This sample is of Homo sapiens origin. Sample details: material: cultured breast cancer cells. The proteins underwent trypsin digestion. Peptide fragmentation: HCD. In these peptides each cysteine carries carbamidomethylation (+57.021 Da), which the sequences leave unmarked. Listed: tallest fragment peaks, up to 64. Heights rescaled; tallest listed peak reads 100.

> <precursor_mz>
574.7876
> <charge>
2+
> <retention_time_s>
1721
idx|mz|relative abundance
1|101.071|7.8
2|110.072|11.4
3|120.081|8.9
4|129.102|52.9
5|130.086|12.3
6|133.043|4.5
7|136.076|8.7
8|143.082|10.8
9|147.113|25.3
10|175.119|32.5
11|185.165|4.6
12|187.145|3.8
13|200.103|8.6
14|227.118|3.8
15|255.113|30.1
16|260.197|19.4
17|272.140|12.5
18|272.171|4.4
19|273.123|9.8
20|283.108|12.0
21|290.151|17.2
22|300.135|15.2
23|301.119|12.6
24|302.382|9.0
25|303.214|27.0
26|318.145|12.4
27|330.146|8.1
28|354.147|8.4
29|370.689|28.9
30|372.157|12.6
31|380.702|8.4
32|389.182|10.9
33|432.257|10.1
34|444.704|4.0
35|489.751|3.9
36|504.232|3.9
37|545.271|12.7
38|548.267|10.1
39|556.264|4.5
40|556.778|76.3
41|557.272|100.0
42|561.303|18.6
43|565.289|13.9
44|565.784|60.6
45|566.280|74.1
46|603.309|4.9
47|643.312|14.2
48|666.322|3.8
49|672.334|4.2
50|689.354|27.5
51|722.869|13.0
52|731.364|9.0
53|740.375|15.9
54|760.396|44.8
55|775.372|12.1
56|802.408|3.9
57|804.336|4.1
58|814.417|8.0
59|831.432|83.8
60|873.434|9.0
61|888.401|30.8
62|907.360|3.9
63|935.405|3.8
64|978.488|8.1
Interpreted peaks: 831.43 -> y7; 566.28 -> p-NH3²⁺; 565.78 -> p-H2O²⁺; 760.40 -> y6; 175.12 -> y1; 689.35 -> y5; 303.21 -> y2; 561.30 -> y4; 290.15 -> a2; 300.14 -> b2-H2O; 372.16 -> b3-NH3; 301.12 -> b2-NH3; 318.15 -> b2; 389.18 -> b3; 143.08 -> a1; 432.26 -> y3; 120.08 -> imm(F); 200.10 -> int AQ; 380.70 -> y6²⁺; 101.07 -> imm(Q); 672.33 -> y5-NH3; 489.75 -> y8²⁺
Possible sequences:
1. [+42.0106]-QFAAQEEKR (high)
Modifications: acetylation on the N-terminus | Elemental formula: C49H77N15O17 | Backbone bonds with an ion: 8 of 8 | Protein: STE20-like serine/threonine-protein kinase (SLK, Q9H2G2) | Measured neutral mass: 1147.561 Da